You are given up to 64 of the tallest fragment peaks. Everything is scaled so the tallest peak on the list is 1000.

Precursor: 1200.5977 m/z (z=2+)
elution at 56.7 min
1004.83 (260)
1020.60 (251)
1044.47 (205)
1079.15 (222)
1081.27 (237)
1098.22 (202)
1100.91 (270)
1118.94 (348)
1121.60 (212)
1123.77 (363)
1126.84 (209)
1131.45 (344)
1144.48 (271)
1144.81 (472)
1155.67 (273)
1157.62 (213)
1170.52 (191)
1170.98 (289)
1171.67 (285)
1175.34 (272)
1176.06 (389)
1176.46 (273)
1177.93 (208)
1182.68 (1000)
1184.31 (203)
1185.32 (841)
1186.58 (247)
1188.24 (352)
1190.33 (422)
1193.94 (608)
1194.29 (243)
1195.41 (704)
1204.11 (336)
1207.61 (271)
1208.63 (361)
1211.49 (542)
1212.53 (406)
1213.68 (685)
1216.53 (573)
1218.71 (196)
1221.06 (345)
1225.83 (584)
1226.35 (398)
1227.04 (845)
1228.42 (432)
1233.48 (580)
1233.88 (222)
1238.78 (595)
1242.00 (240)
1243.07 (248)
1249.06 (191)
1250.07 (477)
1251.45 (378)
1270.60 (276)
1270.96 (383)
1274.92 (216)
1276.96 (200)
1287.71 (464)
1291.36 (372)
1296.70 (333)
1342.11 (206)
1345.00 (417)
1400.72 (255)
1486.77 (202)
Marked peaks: nothing assigned
Possible identities: {"TDLAQDATVNWYSGLFGSVLSR": "weak, 60%"}

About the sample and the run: The specimen is from Nitrosopumilus maritimus SCM1. Conditions of this sample: strain: SCM1; material: whole cells; medium: trace metal clean medium with 1 mM ammonia. The peptides come from proteins digested with trypsin. Instrument: Orbitrap Fusion. Fragment m/z values are accurate only to about 0.5.